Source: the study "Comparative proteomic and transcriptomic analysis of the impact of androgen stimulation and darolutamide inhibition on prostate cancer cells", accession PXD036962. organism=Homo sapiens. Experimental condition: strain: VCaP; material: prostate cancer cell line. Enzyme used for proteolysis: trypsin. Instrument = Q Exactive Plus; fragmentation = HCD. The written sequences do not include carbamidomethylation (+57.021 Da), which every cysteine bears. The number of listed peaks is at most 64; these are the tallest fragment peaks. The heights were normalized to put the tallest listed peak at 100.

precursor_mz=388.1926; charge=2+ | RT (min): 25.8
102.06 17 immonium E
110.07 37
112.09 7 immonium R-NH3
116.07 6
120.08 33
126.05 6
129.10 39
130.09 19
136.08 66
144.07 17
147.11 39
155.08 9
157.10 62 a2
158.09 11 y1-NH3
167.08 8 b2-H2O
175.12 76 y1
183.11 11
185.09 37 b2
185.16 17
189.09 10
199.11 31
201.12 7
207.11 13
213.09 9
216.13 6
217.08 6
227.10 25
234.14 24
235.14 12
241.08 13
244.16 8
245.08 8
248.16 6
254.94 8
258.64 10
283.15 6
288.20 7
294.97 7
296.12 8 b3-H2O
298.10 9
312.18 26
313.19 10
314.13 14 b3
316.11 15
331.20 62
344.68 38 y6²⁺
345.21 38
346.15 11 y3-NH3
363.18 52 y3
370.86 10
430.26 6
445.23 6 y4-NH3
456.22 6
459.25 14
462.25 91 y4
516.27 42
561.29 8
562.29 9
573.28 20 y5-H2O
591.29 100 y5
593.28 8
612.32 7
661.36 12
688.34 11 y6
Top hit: SPEVGMR (99%)
Modifications: none
Elemental formula: C31H54N10O11S
Precursor mass error: +1.6 ppm
Intensity explained: 42%
From protein: Stalled ribosome sensor GCN1 (GCN1, Q92616)
Taxon: Homo sapiens
Measured neutral mass: 774.371 Da
Residues whose order the peaks leave open: G5-M6